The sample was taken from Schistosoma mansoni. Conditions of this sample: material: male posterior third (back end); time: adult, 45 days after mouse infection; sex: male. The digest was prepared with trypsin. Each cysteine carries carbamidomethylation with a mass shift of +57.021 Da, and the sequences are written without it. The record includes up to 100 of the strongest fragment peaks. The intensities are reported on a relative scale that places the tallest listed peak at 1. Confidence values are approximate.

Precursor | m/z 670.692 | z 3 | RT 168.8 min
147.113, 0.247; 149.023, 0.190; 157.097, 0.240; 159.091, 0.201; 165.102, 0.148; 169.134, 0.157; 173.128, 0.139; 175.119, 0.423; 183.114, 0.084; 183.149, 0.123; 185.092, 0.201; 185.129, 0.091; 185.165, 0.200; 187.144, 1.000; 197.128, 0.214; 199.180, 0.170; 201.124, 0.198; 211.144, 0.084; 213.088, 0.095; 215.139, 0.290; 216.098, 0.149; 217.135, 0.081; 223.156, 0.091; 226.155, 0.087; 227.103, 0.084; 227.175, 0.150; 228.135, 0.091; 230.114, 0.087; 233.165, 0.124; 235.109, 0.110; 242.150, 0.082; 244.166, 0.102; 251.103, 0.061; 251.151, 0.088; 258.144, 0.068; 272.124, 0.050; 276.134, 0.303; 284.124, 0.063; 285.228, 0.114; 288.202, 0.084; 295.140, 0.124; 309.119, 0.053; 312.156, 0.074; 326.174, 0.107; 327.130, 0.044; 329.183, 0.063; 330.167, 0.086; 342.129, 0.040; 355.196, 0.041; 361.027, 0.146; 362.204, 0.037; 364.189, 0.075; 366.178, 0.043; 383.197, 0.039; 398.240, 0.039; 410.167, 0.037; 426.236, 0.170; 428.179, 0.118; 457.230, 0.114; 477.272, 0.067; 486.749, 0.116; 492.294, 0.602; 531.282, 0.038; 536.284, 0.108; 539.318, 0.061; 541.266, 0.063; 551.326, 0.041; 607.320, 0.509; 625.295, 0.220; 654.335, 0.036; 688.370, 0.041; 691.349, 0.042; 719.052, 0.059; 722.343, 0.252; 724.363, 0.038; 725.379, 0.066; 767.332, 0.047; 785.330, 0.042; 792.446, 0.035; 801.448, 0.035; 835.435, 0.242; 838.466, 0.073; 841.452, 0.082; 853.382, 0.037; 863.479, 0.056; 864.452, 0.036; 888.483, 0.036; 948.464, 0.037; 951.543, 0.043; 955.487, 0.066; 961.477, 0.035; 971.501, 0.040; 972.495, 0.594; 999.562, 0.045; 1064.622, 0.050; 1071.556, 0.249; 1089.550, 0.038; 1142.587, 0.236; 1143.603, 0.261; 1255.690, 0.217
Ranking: {"TLDPSQIIAVHIDN(+0.98)GFLR": "99%"}
Modifications: deamidation on N14 | Formula: C90H144N24O28 | Matched intensity: 57% | Bonds covered: 13 of 17 | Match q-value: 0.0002 | Taxon: Schistosoma mansoni | Precursor neutral mass: 2009.054 Da
Ion assignments:
* 175.12 = y1
* 288.20 = y2
* 492.29 = y4
* 607.32 = y5
* 722.34 = y6
* 835.44 = y7
* 972.50 = y8
* 486.75 = y8^2
* 1071.56 = y9
* 536.28 = y9^2
* 1142.59 = y10
* 1255.69 = y11
* 792.45 = y14^2
* 215.14 = b2
* 330.17 = b3
* 197.13 = b2-H2O
* 312.16 = b3-H2O
* 625.30 = b6-NH3
* 187.14 = a2
* 157.10 = internal PS-CO
* 185.09 = internal PS
* 185.13 = internal IA
* 199.18 = internal II-CO
* 213.09 = internal DP
* 216.10 = internal SQ
* 223.16 = internal HI-CO
* 227.18 = internal II
* 242.15 = internal QI
* 251.15 = internal HI
* 326.17 = internal LDP
* 329.18 = internal SQI
* 366.18 = internal HID
* 426.24 = internal PSQI
* 428.18 = internal DPSQ
* 539.32 = internal PSQII